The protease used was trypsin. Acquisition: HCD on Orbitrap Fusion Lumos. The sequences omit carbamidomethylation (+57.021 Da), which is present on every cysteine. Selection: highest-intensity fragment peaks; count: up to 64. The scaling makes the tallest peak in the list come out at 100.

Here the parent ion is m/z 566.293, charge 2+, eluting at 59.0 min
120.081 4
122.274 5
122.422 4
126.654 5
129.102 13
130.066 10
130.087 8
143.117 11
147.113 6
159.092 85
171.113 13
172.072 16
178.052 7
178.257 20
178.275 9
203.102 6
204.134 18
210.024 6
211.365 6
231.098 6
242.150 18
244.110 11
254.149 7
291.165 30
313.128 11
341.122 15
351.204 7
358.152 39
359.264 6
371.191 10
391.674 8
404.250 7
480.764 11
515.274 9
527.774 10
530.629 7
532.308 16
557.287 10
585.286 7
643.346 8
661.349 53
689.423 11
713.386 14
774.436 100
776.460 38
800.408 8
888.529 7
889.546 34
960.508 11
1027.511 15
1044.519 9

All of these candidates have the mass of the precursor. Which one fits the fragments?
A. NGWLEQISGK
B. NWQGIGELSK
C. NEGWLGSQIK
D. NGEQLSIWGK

Option A. A count of matched b and y ions gives 11 for A, 1 for B, 2 for C and 5 for D.

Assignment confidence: 0.99
Peak identities: 774.44 -> y7+ | 159.09 -> immonium W | 661.35 -> y6+ | 358.15 -> b3+ | 291.17 -> y3+ | 204.13 -> y2+ | 242.15 -> int QI | 172.07 -> b2+ | 532.31 -> y5+ | 341.12 -> b3-NH3+ | 129.10 -> y1-H2O+ | 480.76 -> y8++ | 244.11 -> int GW | 960.51 -> y8+ | 371.19 -> int LEQ | 557.29 -> precursor-H2O++ | 643.35 -> y6-H2O+ | 130.09 -> y1-NH3+ | 404.25 -> y4+ | 147.11 -> y1+